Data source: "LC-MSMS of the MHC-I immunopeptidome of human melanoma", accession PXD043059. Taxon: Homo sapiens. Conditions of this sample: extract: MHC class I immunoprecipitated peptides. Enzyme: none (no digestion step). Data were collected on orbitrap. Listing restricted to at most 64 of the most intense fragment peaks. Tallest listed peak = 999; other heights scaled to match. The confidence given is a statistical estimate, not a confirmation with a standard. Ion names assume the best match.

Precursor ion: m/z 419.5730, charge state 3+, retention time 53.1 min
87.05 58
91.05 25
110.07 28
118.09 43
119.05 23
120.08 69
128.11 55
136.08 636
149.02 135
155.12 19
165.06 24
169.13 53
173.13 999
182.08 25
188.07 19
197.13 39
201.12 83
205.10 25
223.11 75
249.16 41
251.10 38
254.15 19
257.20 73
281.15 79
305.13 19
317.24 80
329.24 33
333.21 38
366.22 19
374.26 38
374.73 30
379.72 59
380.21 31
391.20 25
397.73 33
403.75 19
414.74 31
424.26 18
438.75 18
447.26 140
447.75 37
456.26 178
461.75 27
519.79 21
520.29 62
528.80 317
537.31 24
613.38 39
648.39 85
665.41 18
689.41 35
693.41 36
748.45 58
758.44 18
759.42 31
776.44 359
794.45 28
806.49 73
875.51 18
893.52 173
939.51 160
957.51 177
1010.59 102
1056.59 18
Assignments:
y1	118.09
y2	281.15
y4	537.31
y5	693.41
y6	806.49
y6 2+	403.75
y7	893.52
y7 2+	447.26
y8	1056.59
y8 2+	528.80
b2	201.12
y3-H2O	391.20
y7-H2O	875.51
y7-NH3 2+	438.75
y8-H2O 2+	519.79
y8-NH3 2+	520.29
a2	173.13
internal YS-CO	223.11
internal YS	251.10
Y immonium	136.08
Hits:
#1 SLYSIRKQYV (confidence 0.99)
Chemical formula: C58H93N15O16
Calculated monoisotopic mass: 1255.6925 Da
Precursor mass error: +3.7 ppm
Species: Homo sapiens
Residues the ladder does not order: S1-L2, K7-Q8